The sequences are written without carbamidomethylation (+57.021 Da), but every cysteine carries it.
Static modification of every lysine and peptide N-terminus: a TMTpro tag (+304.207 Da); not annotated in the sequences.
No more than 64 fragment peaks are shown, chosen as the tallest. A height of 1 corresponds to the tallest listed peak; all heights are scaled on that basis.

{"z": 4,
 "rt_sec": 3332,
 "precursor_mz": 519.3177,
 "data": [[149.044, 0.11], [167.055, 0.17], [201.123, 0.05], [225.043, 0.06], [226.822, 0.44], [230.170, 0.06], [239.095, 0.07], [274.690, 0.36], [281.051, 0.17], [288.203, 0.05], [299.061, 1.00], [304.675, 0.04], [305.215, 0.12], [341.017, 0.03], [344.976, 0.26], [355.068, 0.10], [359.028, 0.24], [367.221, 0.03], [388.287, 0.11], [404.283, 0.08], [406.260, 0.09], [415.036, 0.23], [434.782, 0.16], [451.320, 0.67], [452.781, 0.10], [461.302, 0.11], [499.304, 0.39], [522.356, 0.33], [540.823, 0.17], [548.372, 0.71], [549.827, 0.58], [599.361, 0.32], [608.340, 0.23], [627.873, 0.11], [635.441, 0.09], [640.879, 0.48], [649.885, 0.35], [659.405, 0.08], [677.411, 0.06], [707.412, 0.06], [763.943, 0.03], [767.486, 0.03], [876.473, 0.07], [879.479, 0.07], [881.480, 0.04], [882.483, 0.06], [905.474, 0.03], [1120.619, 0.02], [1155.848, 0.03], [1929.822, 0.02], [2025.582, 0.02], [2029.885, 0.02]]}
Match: MKETVTVEPK (0.99)
Formula: C74[13C]21H163N15[15N]6O26S
Mass error: +4.4 ppm
Explained intensity: 49%
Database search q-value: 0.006
Observed mass: 2073.242 Da
Residues whose order the peaks leave open: M1-K2
Fragment assignments: 548.37 -> y(2), 451.32 -> y(1), 549.83 -> b(4)^2, 640.88 -> b(6)-18^2, 499.30 -> b(3)^2, 274.69 -> y(2)^2, 649.89 -> b(6)^2, 599.36 -> b(5)^2, 540.82 -> b(4)-18^2, 434.78 -> b(2)^2, 305.22 -> intact tag, 659.41 -> y(3)-18, 677.41 -> y(3), 201.12 -> int(TV), 763.94 -> b(8)^2

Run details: The proteins underwent trypsin digestion. Recorded on Orbitrap Fusion Lumos.